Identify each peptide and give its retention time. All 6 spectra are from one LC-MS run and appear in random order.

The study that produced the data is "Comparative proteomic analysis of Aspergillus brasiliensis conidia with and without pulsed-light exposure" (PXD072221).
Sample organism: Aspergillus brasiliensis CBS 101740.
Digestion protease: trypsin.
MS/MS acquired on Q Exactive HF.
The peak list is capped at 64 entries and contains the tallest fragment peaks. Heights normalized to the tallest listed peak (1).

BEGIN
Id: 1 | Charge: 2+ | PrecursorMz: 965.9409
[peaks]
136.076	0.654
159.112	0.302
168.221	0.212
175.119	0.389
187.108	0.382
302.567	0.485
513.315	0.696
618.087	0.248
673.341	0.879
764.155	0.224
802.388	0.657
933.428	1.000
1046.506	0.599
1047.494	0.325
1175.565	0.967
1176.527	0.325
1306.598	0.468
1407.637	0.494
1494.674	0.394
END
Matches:
#1 SVYSSTMELMEC(cam)PQIR, probability 99%
Identified fragments: 933.428 (y7), 1175.565 (y9), 673.341 (y5), 513.315 (y4), 802.388 (y6), 136.076 (immonium Y), 1046.506 (y8), 1407.637 (y11), 1306.598 (y10), 1494.674 (y12), 175.119 (y1), 187.108 (b2), 159.112 (a2)
Retention time: 70.4 min

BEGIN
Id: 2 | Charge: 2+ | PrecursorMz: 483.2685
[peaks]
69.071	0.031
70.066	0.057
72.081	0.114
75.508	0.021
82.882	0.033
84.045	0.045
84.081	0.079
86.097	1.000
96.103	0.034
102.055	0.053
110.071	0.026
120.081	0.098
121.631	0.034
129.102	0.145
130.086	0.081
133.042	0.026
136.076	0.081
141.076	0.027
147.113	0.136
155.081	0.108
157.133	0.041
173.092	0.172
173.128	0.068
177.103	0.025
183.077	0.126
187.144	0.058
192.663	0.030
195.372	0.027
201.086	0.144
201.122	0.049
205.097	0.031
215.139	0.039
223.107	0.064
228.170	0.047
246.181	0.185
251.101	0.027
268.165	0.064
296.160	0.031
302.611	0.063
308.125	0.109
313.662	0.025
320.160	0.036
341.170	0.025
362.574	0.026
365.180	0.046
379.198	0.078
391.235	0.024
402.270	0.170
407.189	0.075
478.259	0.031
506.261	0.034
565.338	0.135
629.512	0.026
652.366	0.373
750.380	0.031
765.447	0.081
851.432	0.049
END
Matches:
#1 EAISYGVVK, probability 99%
Identified fragments: 86.097 (immonium L/I), 652.366 (y6), 246.181 (y2), 173.092 (a2), 402.270 (y4), 129.102 (y1-H2O), 201.086 (b2), 147.113 (y1), 565.338 (y5), 183.077 (b2-H2O), 72.081 (immonium V), 308.125 (int(SYG)), 130.086 (y1-NH3), 136.076 (immonium Y), 765.447 (y7), 84.081 (immonium K-NH3), 407.189 (int(SYGV)), 173.128 (int(IS-CO)), 223.107 (int(SY-CO)), 102.055 (a1), 201.122 (int(IS)), 228.170 (y2-H2O), 84.045 (immonium E-H2O), 320.160 (int(YGV)), 296.160 (b3-H2O), 251.101 (int(SY))
Retention time: 30.8 min

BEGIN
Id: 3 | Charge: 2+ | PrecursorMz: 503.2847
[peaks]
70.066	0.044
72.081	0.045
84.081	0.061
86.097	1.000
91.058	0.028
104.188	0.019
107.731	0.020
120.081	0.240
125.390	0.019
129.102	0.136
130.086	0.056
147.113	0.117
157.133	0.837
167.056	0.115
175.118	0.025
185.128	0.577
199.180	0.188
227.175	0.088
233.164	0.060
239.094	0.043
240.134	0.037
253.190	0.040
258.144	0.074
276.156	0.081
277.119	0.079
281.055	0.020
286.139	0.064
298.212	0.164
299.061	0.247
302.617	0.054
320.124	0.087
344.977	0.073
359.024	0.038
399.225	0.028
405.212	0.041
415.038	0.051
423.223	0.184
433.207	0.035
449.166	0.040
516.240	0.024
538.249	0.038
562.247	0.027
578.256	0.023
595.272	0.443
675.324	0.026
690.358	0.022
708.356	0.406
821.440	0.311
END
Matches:
#1 ALLLGDFEK, probability 99%
Identified fragments: 86.097 (immonium L/I), 157.133 (a2), 185.128 (b2), 595.272 (y5), 708.356 (y6), 821.440 (y7), 120.081 (immonium F), 199.180 (int(LL-CO)), 423.223 (y3), 298.212 (b3), 129.102 (y1-H2O), 147.113 (y1), 227.175 (int(LL)), 320.124 (int(GDF)), 276.156 (y2), 277.119 (int(FE)), 258.144 (y2-H2O), 286.139 (int(LGD)), 84.081 (immonium K-NH3), 130.086 (y1-NH3), 405.212 (y3-H2O), 449.166 (int(GDFE)), 538.249 (y4), 433.207 (int(LGDF)), 399.225 (int(LLGD))
Retention time: 59.5 min

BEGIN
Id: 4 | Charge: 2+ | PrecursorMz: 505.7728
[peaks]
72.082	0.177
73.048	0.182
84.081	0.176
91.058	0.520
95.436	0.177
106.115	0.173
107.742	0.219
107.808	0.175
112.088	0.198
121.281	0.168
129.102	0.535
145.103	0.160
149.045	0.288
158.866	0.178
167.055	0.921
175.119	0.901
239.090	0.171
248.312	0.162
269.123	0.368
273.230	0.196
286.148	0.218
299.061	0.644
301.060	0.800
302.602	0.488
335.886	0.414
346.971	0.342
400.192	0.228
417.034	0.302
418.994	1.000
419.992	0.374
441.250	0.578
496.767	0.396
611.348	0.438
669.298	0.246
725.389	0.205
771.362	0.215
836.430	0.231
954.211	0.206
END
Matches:
#1 ERNPPIER, probability 95%
Identified fragments: 175.119 (y1), 441.250 (y7++), 611.348 (y5), 496.767 (prec-H2O++), 269.123 (b2-NH3), 836.430 (b7), 400.192 (b3), 286.148 (b2), 725.389 (y6), 112.088 (immonium R-NH3)
Retention time: 6.4 min

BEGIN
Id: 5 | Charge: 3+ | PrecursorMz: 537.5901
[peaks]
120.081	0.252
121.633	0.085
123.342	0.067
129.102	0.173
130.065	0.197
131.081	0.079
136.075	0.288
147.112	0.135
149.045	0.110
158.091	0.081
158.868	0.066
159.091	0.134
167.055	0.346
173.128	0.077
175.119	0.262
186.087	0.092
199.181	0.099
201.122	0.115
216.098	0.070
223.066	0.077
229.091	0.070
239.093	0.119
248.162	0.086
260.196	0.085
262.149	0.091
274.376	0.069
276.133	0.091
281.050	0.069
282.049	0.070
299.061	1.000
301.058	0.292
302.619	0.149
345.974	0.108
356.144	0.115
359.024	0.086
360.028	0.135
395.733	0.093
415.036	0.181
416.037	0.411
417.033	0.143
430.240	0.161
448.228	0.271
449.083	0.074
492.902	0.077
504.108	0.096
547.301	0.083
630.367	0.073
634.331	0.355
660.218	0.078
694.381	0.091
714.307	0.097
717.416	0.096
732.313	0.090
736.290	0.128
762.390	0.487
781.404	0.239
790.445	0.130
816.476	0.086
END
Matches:
#1 ANNTDYGLGASVWSR, probability 99%
Identified fragments: 762.390 (y7), 634.331 (y5), 136.075 (immonium Y), 448.228 (y3), 175.119 (y1), 159.091 (immonium W), 736.290 (b7), 186.087 (b2), 262.149 (y2), 547.301 (y4), 158.091 (a2), 216.098 (int(GAS))
Retention time: 54.6 min

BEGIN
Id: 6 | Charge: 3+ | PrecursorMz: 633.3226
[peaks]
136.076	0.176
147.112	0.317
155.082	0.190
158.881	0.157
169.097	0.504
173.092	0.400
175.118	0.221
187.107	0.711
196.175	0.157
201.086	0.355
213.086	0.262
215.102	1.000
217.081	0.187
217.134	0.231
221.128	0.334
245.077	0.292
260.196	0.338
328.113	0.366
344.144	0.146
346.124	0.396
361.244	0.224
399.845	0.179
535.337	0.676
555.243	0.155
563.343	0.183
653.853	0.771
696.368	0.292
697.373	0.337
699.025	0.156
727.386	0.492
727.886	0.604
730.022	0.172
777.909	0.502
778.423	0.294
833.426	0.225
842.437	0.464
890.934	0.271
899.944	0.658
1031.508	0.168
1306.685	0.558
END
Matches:
#1 VDETFPFIRDDTTTLK, probability 99%
Identified fragments: 215.102 (b2), 653.853 (y11++), 187.107 (a2), 899.944 (y15++), 727.886 (y12++ 13C), 1306.685 (y11), 777.909 (y13++), 727.386 (y12++), 842.437 (y14++), 346.124 (int(DET)), 328.113 (int(DET-H2O)), 260.196 (y2), 147.112 (y1), 245.077 (int(DE)), 890.934 (y15-H2O++), 833.426 (y14-H2O++), 361.244 (y3), 217.081 (int(DT)), 563.343 (y5), 344.144 (b3)
Retention time: 62.4 min